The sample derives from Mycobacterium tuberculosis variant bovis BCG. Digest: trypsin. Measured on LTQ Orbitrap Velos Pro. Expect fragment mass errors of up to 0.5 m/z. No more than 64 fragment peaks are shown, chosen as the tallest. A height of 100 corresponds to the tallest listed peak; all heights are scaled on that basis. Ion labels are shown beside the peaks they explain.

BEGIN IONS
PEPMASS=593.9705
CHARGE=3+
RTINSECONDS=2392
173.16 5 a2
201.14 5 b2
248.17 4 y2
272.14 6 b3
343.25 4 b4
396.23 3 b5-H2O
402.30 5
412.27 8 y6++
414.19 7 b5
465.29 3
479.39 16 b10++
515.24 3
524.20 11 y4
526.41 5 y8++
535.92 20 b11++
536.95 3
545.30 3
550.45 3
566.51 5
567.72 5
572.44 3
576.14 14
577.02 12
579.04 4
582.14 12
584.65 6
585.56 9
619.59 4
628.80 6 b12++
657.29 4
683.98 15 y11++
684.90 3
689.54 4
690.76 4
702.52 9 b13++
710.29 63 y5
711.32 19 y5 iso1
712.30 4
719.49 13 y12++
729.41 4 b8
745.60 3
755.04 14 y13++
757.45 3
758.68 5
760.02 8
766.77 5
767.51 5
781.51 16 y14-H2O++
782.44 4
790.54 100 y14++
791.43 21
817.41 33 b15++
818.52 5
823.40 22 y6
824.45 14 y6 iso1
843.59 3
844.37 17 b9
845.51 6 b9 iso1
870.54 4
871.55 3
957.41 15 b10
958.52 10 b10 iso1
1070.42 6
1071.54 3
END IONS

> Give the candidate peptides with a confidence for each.
SLAAAPFADILWM(ox)ETK - 0.99

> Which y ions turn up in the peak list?
y2, y4, y5, y6, y8, y11, y12, y13 and y14.

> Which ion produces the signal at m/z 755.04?
The ion at m/z 755.04 is y13++, corresponding to the last 13 residues (AAPFADILWMETK), charge 2+.

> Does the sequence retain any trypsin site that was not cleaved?
Missed cleavages: none.

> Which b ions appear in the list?
b2, b3, b4, b5, b8, b9, b10, b11, b12, b13 and b15.